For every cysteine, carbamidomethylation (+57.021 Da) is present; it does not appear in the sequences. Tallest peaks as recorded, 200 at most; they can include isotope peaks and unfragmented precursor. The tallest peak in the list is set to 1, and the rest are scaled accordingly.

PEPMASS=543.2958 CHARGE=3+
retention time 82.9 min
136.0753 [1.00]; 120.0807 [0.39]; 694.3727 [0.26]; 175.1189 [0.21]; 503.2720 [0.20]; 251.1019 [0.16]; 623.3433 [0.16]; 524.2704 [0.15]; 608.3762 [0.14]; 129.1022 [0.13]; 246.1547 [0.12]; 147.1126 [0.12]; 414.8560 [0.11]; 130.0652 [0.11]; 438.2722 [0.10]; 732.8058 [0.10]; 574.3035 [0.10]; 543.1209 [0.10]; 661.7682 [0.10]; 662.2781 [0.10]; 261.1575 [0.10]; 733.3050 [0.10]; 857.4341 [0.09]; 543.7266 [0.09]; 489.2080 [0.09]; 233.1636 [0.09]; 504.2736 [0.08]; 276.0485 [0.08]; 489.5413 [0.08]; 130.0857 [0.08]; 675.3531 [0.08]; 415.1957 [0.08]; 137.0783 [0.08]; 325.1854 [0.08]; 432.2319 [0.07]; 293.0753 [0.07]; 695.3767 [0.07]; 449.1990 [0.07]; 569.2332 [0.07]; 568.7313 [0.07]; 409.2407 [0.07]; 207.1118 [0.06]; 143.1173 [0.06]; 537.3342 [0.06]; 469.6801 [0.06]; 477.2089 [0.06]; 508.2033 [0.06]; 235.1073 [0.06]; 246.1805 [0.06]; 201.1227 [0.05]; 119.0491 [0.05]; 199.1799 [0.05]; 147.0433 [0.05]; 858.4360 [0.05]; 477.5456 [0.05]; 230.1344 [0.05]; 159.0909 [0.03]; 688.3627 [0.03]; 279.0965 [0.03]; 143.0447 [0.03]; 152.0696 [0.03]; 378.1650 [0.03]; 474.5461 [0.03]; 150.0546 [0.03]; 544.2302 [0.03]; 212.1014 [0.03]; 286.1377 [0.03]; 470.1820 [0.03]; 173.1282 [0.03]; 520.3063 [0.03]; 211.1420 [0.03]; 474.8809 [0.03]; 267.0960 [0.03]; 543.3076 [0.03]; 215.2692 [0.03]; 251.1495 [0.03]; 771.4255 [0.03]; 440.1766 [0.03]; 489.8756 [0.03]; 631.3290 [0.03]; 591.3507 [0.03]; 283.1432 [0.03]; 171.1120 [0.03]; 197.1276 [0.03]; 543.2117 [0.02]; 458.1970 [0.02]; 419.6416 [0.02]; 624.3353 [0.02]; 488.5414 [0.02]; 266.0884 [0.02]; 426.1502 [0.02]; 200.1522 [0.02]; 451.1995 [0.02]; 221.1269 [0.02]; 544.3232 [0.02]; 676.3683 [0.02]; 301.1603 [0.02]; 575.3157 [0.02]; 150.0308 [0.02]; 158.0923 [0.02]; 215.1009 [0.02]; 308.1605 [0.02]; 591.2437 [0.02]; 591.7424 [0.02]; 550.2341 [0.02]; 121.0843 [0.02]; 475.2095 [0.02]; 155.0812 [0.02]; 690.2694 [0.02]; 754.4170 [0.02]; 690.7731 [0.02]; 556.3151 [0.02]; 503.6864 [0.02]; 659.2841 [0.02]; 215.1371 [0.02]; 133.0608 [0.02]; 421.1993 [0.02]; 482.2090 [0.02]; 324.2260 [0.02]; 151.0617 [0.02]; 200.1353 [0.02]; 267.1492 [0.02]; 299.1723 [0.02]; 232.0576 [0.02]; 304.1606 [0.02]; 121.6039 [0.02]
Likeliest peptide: NPLIVAYYAVDYVK
Reliability: 0.99
Next best: nothing close
Modifications: none; Elemental formula: C79H118N16O21; Mass error: -0.1 ppm; Explained intensity: 37%; Backbone bonds with an ion: 12 of 13; From protein: Protein disulfide-isomerase (A0A7M7G183); Species: Nasonia vitripennis; Residues the ladder does not order: N1-P2
Labelled peaks: 129.1022 [y1-H2O], 130.0857 [y1-NH3], 136.0753 [imm(Y)], 137.0783 [imm(Y) 13C], 147.1126 [y1], 212.1014 [b2], 246.1805 [y2], 286.1377 [int(AVD)], 308.1605 [b3-NH3], 324.2260 [int(PLI)], 325.1854 [b3], 378.1650 [int(VDY)], 409.2407 [y3], 438.2722 [b4], 449.1990 [int(YAVD)], 520.3063 [b5-NH3], 524.2704 [y4], 537.3342 [b5], 591.3507 [b6-NH3], 608.3762 [b6], 623.3433 [y5], 676.3683 [y6-H2O], 694.3727 [y6], 695.3767 [y6 13C], 754.4170 [b7-NH3], 771.4255 [b7], 857.4341 [y7], 858.4360 [y7 13C]

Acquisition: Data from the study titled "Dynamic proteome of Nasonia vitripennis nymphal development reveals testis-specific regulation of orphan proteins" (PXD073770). Derived from Nasonia vitripennis. The peptides come from proteins digested with trypsin. Measurements were performed with Q Exactive HF as the instrument.